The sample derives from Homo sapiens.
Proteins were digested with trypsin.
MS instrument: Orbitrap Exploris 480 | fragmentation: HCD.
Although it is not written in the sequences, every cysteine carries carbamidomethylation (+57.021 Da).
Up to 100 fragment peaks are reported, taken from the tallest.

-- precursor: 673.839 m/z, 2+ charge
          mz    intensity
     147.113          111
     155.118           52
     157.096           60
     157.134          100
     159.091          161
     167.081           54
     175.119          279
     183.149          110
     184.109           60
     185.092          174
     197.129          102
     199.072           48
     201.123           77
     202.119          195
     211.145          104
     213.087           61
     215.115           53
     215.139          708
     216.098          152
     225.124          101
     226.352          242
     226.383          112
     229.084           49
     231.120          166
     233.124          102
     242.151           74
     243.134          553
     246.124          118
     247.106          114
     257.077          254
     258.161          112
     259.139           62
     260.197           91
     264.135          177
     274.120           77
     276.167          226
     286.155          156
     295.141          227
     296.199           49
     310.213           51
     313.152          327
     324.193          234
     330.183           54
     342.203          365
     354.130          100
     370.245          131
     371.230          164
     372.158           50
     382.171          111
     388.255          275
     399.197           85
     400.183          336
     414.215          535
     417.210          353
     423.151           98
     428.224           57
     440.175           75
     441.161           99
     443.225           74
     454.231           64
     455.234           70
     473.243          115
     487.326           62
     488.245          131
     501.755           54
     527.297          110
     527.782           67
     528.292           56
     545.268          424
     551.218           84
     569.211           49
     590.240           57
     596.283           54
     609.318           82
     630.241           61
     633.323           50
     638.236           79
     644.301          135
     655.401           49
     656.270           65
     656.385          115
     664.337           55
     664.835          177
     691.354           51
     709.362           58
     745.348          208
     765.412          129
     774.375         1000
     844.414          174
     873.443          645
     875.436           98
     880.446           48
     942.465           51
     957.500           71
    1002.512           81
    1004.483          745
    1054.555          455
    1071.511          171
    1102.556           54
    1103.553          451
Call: ELWREVEETR
P(correct): 0.85
Modifications: none
Formula: C58H91N17O20
Protein match: Myosin-14 (MYH14, Q7Z406)
Location: 1673-1682
Protein's organism: Homo sapiens
Identified fragments: 175.119: y1, 276.167: y2, 633.323: y5, 609.318: y9^2, 243.134: b2, 942.465: b7, 1071.511: b8, 259.139: y2-NH3, 225.124: b2-H2O, 215.139: a2, 664.835: parent-H2O^2, 159.091: W immonium
Probable co-eluting peptide: EIVMVTQGPSER, 2+, precursor 673.34. Ions: 342.203: b3, 473.243: b4, 488.245: y4, 545.268: y5, 774.375: y7, 873.443: y8, 1004.483: y9, 1103.553: y10